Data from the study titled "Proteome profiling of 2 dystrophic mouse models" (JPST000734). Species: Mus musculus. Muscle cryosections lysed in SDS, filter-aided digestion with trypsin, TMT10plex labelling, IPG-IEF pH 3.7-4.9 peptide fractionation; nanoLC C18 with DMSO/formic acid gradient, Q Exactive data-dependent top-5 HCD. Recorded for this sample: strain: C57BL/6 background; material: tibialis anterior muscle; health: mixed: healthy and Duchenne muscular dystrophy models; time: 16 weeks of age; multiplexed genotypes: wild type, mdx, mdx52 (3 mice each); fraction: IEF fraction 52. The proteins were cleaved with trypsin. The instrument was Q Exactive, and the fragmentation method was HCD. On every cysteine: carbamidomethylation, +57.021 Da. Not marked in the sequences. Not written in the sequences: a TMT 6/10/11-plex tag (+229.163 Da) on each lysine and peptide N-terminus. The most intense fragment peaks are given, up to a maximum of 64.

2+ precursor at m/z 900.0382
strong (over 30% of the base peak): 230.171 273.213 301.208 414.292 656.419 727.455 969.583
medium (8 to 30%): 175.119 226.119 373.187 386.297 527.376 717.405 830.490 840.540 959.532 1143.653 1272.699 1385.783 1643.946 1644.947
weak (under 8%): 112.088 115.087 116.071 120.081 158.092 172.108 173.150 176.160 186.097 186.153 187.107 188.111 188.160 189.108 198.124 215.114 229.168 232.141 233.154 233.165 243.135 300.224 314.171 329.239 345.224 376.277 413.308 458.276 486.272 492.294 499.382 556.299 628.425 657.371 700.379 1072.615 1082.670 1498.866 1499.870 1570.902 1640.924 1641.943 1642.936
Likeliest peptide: AIIEAIEIPQFIGR
Match confidence: high, 99%
Modifications: only the fixed ones
Elemental formula: C81[13C]4H140N19[15N]O22
Mass error: +3.5 ppm
Intensity explained: 87%
Bond coverage: 12 of 13
Protein: Isoform 2 of Pikachurin (Egflam, Q4VBE4-2)
Residues: 822-835
Taxon: Mus musculus
Precursor neutral mass: 1798.062 Da
Matched peaks:
m/z 112.088: Imm-R-NH3
m/z 120.081: Imm-F
m/z 158.092: y(1)-NH3
m/z 175.119: y(1)
m/z 198.124: PQ-CO internal
m/z 215.114: y(2)-NH3
m/z 226.119: PQ internal
m/z 230.171: cleaved tag
m/z 232.141: y(2)
m/z 243.135: IE internal
m/z 273.213: a(1)
m/z 301.208: b(1)
m/z 314.171: IEA internal
m/z 345.224: y(3)
m/z 373.187: PQF internal
m/z 386.297: a(2)
m/z 414.292: b(2)
m/z 486.272: IPQF internal
m/z 492.294: y(4)
m/z 499.382: a(3)
m/z 527.376: b(3)
m/z 628.425: a(4)
m/z 656.419: b(4)
m/z 700.379: y(6)-NH3
m/z 717.405: y(6)
m/z 727.455: b(5)
m/z 830.490: y(7)
m/z 840.540: b(6)
m/z 959.532: y(8)
m/z 969.583: b(7)
m/z 1072.615: y(9)
m/z 1082.670: b(8)
m/z 1143.653: y(10)
m/z 1272.699: y(11)
m/z 1385.783: y(12)
m/z 1498.866: y(13)
m/z 1499.870: y(13)+i